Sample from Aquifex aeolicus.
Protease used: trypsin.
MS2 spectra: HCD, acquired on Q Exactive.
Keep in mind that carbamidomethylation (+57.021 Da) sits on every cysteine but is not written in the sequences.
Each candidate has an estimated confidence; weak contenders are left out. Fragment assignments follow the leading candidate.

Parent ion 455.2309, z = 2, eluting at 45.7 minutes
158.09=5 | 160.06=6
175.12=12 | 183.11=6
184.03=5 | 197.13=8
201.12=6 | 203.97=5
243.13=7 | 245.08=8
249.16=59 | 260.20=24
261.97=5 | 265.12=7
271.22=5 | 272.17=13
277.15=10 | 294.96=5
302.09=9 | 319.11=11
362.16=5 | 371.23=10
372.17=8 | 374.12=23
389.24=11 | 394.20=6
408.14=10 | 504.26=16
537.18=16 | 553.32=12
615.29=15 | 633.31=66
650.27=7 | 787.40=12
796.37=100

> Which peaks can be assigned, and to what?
{"y2 +LK": 260.20, "y3 +E": 389.24, "y4 +D": 504.26, "y5 +E": 633.31, "y6 +Y": 796.37, "b2 +IY": 277.15, "b5 +EDE": 650.27, "y3-18": 371.23, "y5-18": 615.29, "a2": 249.16, "int. EL": 243.13, "int. ED": 245.08, "int. EDE": 374.12, "int. YED": 408.14, "int. YEDE": 537.18}

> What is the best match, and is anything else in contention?
IYEDELK
Confidence in the match: firm

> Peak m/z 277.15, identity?
Peak at m/z 277.15, assigned b2: the first 2 residues (IY), charge 1+.

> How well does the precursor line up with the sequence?
Taking 455.2318 as the calculated m/z, the error equals -2.0 ppm.